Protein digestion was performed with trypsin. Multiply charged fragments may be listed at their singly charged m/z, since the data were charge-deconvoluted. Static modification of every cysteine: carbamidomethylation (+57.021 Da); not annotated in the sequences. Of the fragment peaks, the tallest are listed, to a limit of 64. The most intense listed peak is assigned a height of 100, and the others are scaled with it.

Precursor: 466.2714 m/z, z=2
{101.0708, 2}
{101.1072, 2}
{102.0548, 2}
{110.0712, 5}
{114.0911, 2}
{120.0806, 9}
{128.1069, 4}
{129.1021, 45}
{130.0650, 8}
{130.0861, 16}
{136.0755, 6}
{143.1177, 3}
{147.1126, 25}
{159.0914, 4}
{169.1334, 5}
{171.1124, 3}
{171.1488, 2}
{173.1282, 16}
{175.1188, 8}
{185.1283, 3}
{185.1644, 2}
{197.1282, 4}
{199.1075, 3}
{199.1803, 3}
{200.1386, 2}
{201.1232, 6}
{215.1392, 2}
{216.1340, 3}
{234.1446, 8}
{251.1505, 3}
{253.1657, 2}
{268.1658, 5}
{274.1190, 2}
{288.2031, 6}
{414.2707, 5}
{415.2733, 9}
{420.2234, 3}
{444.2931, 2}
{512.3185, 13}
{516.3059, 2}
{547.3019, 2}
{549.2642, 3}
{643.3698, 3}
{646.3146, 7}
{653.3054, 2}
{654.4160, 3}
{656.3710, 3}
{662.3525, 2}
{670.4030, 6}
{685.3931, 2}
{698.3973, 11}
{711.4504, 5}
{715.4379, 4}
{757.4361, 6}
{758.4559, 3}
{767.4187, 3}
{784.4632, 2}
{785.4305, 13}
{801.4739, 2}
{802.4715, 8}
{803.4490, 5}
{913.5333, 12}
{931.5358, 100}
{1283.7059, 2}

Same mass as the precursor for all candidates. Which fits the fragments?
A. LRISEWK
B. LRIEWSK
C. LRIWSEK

Final answer: B, LRIEWSK. Counting the matched b and y ions gives 4 for A, 8 for B and 4 for C.

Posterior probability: 99%
Annotated peaks: parent 931.5358 | y1-H2O 129.1021 | y1 147.1126 | y1-NH3 130.0861 | b6 785.4305 | b4 512.3185 | b5 698.3973 | y2 234.1446 | a5 670.4030 | a6 757.4361 | immonium W 159.0914 | b6-H2O 767.4187 | y3 420.2234 | y4 549.2642 | y2-H2O 216.1340 | b2-NH3 253.1657 | immonium E 102.0548 | y5 662.3525 | immonium K 101.1072